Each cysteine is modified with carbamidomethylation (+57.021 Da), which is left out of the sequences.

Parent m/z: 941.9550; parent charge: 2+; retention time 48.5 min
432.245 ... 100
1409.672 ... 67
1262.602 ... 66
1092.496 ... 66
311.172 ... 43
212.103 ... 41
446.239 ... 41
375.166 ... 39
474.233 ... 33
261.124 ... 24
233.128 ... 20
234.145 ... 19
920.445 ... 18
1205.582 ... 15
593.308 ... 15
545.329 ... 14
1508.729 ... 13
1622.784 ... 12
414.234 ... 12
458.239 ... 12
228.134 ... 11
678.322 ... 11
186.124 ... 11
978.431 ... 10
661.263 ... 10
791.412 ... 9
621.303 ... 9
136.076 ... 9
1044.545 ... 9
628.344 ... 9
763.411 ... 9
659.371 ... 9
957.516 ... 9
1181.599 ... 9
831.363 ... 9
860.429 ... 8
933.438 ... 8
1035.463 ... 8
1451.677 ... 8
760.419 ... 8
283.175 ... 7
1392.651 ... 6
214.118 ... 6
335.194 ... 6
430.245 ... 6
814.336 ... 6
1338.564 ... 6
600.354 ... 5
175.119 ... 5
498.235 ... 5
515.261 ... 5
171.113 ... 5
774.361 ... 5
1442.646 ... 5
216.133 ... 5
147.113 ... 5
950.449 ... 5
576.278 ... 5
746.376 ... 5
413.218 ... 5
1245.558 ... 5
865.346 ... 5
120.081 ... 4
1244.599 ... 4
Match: YPNVFGIGDCTNLPTSK
Probability: 0.99
Modified residues: only the fixed ones; Elemental formula: C83H127N21O27S; Matched intensity: 86%; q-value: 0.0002; Order taken from the database: G8-D9
Annotated peaks: 120.081 [immonium F], 136.076 [immonium Y], 147.113 [y1], 171.113 [int(GI)], 186.124 [int(NV-CO)], 212.103 [int(PN)], 214.118 [int(NV)], 216.133 [y2-H2O], 228.134 [int(NL)], 233.128 [a2], 234.145 [y2], 261.124 [b2], 311.172 [int(PNV)], 335.194 [y3], 375.166 [b3], 414.234 [y4-H2O], 432.245 [y4], 446.239 [a4], 458.239 [int(PNVF)], 474.233 [b4], 515.261 [int(PNVFG)], 545.329 [y5], 593.308 [a5], 621.303 [b5], 628.344 [int(PNVFGI)], 659.371 [y6], 678.322 [b6], 760.419 [y7], 763.411 [a7], 791.412 [b7], 860.429 [y16++], 920.445 [y8], 933.438 [p-NH3++], 1092.496 [y10], 1205.582 [y11], 1244.599 [y12-H2O], 1262.602 [y12], 1338.564 [b12], 1392.651 [y13-NH3], 1409.672 [y13], 1451.677 [b13], 1508.729 [y14], 1622.784 [y15]

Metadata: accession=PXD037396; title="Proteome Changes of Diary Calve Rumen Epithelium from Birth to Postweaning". Origin (species): Bos taurus. Sample conditions: strain: Holstein; material: rumen epithelium. Proteolysis was carried out with trypsin. Acquisition details: instrument Q Exactive HF, fragmentation HCD.